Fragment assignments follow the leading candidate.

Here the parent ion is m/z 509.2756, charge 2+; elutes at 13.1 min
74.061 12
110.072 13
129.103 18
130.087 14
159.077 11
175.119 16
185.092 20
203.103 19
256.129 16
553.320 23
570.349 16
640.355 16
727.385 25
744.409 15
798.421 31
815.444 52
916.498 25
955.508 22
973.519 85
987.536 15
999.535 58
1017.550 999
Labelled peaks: y1 +R at 175.119 | y5 at 570.349 | y7 +SS at 744.409 | y8 +A at 815.444 | y9 +T at 916.498 | b2 +TT at 203.103 | y5-NH3 at 553.320 | y6-NH3 at 640.355 | y7-NH3 at 727.385 | y8-NH3 at 798.421 | b2-H2O at 185.092 | b3-H2O at 256.129 | a1 at 74.061 | p at 1017.550
Suggested sequence: TTASSPARAR
Estimated confidence: secure
PTMs: none
Molecular formula: C40H72N16O15
Monoisotopic mass: 1016.5363 Da
Error: +0.3 ppm
Matched intensity: 85%
Protein match: Bromodomain adjacent to zinc finger domain protein 2A (BAZ2A, Q9UIF9)
Order not shown by the fragments: P6-A9

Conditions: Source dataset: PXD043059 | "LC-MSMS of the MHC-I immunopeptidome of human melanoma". Sampled organism(s): Homo sapiens. Experimental condition: extract: MHC class I immunoprecipitated peptides. Keep in mind that nobody digested this sample with a protease before measuring it. Source instrument: orbitrap.